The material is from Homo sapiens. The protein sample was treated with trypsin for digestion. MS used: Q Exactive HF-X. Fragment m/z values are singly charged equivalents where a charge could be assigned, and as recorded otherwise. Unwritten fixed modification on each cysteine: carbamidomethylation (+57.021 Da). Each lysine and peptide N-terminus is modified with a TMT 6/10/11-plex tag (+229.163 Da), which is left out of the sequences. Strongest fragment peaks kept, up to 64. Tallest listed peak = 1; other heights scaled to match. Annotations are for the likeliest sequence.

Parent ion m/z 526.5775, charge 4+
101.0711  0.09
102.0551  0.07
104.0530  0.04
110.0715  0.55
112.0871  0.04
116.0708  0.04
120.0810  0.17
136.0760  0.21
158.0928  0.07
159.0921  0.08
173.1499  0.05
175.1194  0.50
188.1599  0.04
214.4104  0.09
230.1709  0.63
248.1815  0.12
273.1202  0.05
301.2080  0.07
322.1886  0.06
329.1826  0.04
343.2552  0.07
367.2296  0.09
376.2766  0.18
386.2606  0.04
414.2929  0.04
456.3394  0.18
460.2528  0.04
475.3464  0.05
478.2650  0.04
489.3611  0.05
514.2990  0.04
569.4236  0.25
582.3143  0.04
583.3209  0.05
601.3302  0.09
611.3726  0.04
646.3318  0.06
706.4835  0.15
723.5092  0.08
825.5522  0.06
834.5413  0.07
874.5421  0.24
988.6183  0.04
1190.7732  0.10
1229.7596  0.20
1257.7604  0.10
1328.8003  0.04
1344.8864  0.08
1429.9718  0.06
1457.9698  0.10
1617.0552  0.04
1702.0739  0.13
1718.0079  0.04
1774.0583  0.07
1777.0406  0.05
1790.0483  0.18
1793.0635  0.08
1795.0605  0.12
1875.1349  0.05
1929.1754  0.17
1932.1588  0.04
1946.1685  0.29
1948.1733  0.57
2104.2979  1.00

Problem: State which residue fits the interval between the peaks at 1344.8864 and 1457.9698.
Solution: The distance between the peaks is 113.0834, which fits the residue mass of leucine or isoleucine (L/I), 113.0841.

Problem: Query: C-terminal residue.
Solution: R, arginine.

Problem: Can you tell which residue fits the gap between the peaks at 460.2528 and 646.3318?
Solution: The residue matching the gap of 186.0790 is tryptophan (W), residue mass 186.0793.

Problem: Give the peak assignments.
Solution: 175.12 y1, 460.25 y4, 646.33 y5, 1229.76 y8, 301.21 b1, 874.54 b4, 1344.89 b6, 1457.97 b7, 1929.18 b11, 158.09 y1-NH3, 273.12 y2-NH3, 1429.97 a7, 112.09 R-NH3 immonium, 159.09 W immonium, 230.17 cleaved tag

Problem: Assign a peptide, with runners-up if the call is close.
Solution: AKTDLKLWGIDR
Posterior probability: 0.99
Alternative assignments: none

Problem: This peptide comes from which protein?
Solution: cAMP-dependent protein kinase type I-beta regulatory subunit (PRKAR1B, P31321), residues 217 to 228.

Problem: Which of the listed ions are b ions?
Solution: b1, b4, b6, b7 and b11.